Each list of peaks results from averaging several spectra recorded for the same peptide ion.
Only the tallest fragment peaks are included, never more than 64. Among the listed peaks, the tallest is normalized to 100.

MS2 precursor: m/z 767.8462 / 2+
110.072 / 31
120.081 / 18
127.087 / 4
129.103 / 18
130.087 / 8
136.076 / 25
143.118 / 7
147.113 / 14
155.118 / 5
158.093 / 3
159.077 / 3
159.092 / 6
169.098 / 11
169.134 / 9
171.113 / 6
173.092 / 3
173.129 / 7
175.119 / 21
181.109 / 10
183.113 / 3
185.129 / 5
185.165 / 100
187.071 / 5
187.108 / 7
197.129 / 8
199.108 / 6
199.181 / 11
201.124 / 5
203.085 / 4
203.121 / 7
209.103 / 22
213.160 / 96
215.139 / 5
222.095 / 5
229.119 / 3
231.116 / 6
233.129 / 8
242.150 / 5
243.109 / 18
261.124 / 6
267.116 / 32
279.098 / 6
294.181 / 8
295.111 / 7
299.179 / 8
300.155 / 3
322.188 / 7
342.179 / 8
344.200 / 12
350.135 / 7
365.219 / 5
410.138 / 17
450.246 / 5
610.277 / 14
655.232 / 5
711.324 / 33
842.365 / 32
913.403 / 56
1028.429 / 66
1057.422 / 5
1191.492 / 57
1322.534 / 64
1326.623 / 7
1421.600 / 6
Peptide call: IVMYDAMTC[Carbamidomethyl]QFR, probability 99%
Modified residues: carbamidomethylation on C9
Monoisotopic mass: 1533.6778 Da
Backbone bonds with an ion: 11 of 11
From protein: Molybdopterin-synthase adenylyltransferase (moeB, P12282)
Protein positions: 223-234
Organism: Escherichia coli
Assignments: 120.081 imm. F | 136.076 imm. Y | 158.093 y1-NH3 | 159.077 DA-CO internal | 175.119 y1 | 185.165 a2 | 187.071 DA internal | 203.085 AM internal | 203.121 VM-CO internal | 213.160 b2 | 231.116 VM internal | 267.116 MY-CO internal | 279.098 YD internal | 295.111 MY internal | 322.188 y2 | 344.200 b3 | 350.135 YDA internal | 410.138 MYD internal | 450.246 y3 | 610.277 y4 | 711.324 y5 | 842.365 y6 | 913.403 y7 | 1028.429 y8 | 1191.492 y9 | 1322.534 y10 | 1421.600 y11

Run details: Taxon: Escherichia coli. The data were collected using HCD fragmentation.